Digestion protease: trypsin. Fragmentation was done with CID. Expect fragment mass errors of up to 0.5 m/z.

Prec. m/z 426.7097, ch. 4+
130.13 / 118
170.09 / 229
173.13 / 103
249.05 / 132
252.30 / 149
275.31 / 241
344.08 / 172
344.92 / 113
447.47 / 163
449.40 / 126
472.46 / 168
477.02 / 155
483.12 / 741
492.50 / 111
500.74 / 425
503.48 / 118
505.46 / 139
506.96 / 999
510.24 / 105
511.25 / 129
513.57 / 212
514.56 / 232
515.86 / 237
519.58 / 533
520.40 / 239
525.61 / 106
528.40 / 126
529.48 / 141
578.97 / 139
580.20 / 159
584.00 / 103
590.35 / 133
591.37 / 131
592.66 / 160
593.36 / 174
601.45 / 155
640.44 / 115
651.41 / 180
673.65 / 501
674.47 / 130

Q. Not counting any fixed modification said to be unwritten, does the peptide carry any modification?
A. No modification to report.

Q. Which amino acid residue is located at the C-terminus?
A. K, lysine.

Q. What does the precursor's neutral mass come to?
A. Using (m/z − 1.00728) × 4, the mass is 1702.810 Da.

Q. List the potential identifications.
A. WATWEHFNELDKK
Match probability: 99%

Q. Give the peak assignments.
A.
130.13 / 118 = n/a
170.09 / 229 = n/a
173.13 / 103 = n/a
249.05 / 132 = n/a
252.30 / 149 = y4 2+
275.31 / 241 = y2
344.08 / 172 = n/a
344.92 / 113 = n/a
447.47 / 163 = y7 2+
449.40 / 126 = n/a
472.46 / 168 = n/a
477.02 / 155 = n/a
483.12 / 741 = y11 3+
492.50 / 111 = n/a
500.74 / 425 = n/a
503.48 / 118 = y4
505.46 / 139 = n/a
506.96 / 999 = y12 3+ or y8-H2O 2+
510.24 / 105 = n/a
511.25 / 129 = n/a
513.57 / 212 = n/a
514.56 / 232 = n/a
515.86 / 237 = y8 2+
519.58 / 533 = n/a
520.40 / 239 = n/a
525.61 / 106 = n/a
528.40 / 126 = n/a
529.48 / 141 = n/a
578.97 / 139 = n/a
580.20 / 159 = y9 2+
584.00 / 103 = n/a
590.35 / 133 = n/a
591.37 / 131 = n/a
592.66 / 160 = n/a
593.36 / 174 = n/a
601.45 / 155 = b9 2+
640.44 / 115 = n/a
651.41 / 180 = n/a
673.65 / 501 = y10 2+
674.47 / 130 = n/a

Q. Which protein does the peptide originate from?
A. Urocanate hydratase (hutU, Q6MJM2, Bdellovibrio bacteriovorus), residues 109 to 121.

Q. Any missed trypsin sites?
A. The enzyme failed to cut after K12, giving a count of 1.

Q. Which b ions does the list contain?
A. b9.